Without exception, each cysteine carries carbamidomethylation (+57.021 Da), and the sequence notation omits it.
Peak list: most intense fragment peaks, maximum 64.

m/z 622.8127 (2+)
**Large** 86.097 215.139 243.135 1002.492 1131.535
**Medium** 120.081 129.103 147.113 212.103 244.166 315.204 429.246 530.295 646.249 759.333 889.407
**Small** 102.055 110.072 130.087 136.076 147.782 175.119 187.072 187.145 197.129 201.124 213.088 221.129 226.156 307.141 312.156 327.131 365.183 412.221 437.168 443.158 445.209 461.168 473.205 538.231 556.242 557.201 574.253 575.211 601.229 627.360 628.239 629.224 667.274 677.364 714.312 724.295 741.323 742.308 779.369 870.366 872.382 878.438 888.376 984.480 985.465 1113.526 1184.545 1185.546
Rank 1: IEILKEEY(ph)K (very strong, 99%)
Modified residues: phosphorylation on Y8 | Error: +0.6 ppm | Explained intensity: 63% | Bonds covered: 4 of 8 | Residues whose order the peaks leave open: L4-Y8
Assignments:
- 147.113: y1 +K
- 889.407: y6
- 445.209: y6++
- 1002.492: y7 +I
- 1131.535: y8 +E
- 243.135: b2 +IE
- 129.103: y1-H2O
- 130.087: y1-NH3
- 872.382: y6-NH3
- 984.480: y7-H2O
- 985.465: y7-NH3
- 1113.526: y8-H2O
- 215.139: a2
- 86.097: imm(L/I)
- 102.055: imm(E)
- 136.076: imm(Y)

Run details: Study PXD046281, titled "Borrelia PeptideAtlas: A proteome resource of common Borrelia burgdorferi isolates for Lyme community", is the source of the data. The origin of the sample is Borreliella burgdorferi. The sample: run type: fraction series; strain: B31-5A4; extract: total proteome, high pH reversed-phase fractionation; fraction: fraction 14.